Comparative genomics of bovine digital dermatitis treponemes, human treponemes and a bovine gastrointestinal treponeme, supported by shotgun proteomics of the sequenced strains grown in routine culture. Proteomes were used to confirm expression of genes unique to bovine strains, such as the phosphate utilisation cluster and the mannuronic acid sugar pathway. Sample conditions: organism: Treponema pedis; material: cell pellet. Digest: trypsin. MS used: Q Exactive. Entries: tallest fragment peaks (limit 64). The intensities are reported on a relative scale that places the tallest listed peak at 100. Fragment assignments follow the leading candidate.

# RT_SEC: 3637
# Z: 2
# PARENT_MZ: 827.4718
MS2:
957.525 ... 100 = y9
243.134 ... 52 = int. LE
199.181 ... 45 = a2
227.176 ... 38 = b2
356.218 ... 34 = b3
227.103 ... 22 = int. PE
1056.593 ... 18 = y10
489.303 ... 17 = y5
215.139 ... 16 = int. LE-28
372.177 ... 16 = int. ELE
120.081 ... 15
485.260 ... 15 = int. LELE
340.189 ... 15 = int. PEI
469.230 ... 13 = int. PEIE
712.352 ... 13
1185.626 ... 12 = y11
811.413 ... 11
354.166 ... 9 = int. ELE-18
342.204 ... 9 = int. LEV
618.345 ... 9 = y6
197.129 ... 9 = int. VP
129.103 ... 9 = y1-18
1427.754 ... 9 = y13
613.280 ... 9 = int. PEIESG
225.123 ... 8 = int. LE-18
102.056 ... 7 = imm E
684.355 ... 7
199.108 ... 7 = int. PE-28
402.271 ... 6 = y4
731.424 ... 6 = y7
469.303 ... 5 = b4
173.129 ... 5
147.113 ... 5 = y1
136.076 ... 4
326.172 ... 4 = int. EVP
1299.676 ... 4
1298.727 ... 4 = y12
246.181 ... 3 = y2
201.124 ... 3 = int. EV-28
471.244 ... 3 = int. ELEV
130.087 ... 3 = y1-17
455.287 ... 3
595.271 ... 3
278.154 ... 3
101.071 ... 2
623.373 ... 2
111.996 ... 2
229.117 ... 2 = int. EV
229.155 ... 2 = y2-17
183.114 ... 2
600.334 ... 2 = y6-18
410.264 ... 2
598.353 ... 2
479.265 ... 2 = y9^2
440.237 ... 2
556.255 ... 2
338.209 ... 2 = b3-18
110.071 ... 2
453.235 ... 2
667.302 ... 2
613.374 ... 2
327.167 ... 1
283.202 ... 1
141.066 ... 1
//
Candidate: ILELEVPEIESGVVK 99%
Theoretical neutral mass: 1652.9237 Da | Source protein: Transcription termination/antitermination protein NusA (nusA, S5ZWX3) | Position in protein: 209-223 | Order not shown by the fragments: P7-E8, G12-V13